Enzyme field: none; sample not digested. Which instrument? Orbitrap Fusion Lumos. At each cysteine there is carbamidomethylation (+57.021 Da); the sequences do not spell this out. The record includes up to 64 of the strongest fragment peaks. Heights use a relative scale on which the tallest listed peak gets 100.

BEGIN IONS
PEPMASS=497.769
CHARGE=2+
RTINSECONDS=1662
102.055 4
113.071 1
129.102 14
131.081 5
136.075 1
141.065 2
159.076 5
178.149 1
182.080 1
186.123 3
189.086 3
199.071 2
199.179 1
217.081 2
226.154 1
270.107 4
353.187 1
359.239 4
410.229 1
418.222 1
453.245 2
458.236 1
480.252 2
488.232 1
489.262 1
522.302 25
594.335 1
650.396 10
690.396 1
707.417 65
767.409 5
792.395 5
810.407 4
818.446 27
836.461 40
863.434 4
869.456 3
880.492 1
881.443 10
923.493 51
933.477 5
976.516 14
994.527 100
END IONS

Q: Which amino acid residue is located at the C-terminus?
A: Leucine or isoleucine, i.e. L/I.

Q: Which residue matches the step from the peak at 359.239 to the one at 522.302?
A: The gap comes to 163.063. The residue that fits is tyrosine (Y), residue mass 163.063.

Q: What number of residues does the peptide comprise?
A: Number of residues: 9.

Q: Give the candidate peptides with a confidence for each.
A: ASEGKYRAL - high, 99%

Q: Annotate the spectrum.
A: {"102.06": "imm E", "131.08": "a_2", "136.08": "imm Y", "141.07": "b_2-H2O", "159.08": "b_2", "186.12": "internal GK", "189.09": "internal SE-CO", "199.07": "internal SE-H2O", "217.08": "internal SE", "270.11": "b_3-H2O", "359.24": "y_3", "453.25": "y_8-H2O++", "522.30": "y_4", "650.40": "y_5", "690.40": "y_6-NH3", "707.42": "y_6", "792.40": "b_7", "818.45": "y_7-H2O", "836.46": "y_7", "863.43": "b_8", "923.49": "y_8", "994.53": "p"}

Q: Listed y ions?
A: y3, y4, y5, y6, y7 and y8.

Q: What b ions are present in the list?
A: b2, b7 and b8.